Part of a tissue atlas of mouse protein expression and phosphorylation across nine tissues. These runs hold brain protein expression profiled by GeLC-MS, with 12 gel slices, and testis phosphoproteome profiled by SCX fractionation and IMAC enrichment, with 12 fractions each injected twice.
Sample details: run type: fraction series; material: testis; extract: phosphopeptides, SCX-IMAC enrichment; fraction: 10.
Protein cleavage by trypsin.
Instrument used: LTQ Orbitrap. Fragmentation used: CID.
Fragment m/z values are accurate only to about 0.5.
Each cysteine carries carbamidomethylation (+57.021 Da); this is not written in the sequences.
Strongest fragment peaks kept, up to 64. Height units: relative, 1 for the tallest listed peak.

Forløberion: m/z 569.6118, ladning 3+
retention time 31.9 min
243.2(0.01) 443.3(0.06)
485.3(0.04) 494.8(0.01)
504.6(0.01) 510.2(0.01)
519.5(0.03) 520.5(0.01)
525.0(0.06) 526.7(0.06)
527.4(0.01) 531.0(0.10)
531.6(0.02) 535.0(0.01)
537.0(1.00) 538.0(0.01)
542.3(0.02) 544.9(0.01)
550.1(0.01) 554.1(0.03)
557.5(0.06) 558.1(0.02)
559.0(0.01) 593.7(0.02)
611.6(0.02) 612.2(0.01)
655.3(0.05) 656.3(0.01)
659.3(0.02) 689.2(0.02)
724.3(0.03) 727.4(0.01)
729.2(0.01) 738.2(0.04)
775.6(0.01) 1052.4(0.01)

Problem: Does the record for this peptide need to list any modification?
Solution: Yes. Modification entry: phosphorylation on S7.

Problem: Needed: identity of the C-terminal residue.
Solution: The residue is arginine (R).

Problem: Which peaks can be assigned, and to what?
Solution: 537.0 is p-H3PO4+++ | 526.7 is y10++ | 525.0 is b9++ | 655.3 is b6 | 485.3 is y5 | 738.2 is b14++ | 724.3 is b7-H3PO4 | 519.5 is b10-H3PO4++ | 1052.4 is y10 | 656.3 is b6 13C

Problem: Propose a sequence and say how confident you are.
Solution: RVTNAIS[Phospho]PESSPGVGR - 98%

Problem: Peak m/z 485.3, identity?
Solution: The peak at m/z 485.3 is assigned to y5, which represents the last 5 residues (PGVGR), charge 1+.

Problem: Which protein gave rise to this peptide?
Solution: Pericentriolar material 1 protein (Pcm1, Q9R0L6), residues 59 to 74.